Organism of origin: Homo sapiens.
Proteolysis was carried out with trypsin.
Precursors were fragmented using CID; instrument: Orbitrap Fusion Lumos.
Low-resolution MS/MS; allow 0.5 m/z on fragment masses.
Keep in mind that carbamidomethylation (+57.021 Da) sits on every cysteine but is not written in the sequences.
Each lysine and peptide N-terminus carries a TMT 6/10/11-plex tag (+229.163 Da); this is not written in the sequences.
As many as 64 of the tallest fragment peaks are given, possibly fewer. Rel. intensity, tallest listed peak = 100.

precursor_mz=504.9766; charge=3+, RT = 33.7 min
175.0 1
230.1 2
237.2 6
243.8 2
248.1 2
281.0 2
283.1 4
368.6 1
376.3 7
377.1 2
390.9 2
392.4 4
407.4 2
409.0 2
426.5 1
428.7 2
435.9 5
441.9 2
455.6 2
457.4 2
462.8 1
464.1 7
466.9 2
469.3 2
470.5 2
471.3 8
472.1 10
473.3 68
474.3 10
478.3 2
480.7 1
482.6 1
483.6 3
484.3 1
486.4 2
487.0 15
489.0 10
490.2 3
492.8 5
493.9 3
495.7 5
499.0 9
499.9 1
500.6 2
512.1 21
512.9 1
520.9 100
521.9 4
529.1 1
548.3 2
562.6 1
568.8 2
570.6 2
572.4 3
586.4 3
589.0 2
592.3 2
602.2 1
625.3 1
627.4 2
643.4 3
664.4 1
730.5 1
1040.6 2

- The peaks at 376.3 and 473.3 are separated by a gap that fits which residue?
  Gap 97.0: proline (P), residue mass 97.1.

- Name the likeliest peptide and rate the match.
  EDVLPTRPK
P(correct): 90%
Not ruled out: -

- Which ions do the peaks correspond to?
  y2++ = 237.2, y1 = 376.3, y1 isotope = 377.1, b5++ = 392.4, y6++ = 471.3, y2 = 473.3, precursor-H2O+++ = 499.0, b7-H2O++ or y7-NH3++ = 512.1, b7 = 1040.6